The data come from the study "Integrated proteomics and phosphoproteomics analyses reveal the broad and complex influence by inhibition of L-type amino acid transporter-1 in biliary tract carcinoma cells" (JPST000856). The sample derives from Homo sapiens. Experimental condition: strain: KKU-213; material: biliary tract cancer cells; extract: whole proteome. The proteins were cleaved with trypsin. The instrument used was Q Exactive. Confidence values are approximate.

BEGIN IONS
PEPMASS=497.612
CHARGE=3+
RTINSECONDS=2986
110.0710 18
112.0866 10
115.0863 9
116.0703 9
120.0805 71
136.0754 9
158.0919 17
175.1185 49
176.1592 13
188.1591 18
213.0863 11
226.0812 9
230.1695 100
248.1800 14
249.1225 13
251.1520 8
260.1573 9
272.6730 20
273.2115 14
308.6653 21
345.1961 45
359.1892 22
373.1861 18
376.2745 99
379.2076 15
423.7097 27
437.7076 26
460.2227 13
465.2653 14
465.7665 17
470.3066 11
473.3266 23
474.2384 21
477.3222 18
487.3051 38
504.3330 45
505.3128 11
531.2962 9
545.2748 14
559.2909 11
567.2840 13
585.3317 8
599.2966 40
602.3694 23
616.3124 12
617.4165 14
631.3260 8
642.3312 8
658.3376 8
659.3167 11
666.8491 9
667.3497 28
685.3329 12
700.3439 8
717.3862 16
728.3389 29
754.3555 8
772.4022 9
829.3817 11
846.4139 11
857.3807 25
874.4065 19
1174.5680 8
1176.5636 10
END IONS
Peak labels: imm. R-17 (112.09), whole tag (230.17), b2(2+) (251.15), b3(2+) (308.67), b1 (345.20), b4(2+) (373.19), y1 (376.27), b5(2+) (437.71), y2-17 (487.31), y2 (504.33), b3-17 (599.30), y3 (617.42), b4-17 (728.34), a5 (846.41), b5-17 (857.38), b5 (874.41)
Match: (+229.16)-DRDEEIQK(+229.16)
Posterior probability: 0.99
Calculated mass: 1489.8142 Da | Share of listed intensity explained: 43% | Bonds covered: 7 of 7 | Protein's organism: Homo sapiens | Order not shown by the fragments: none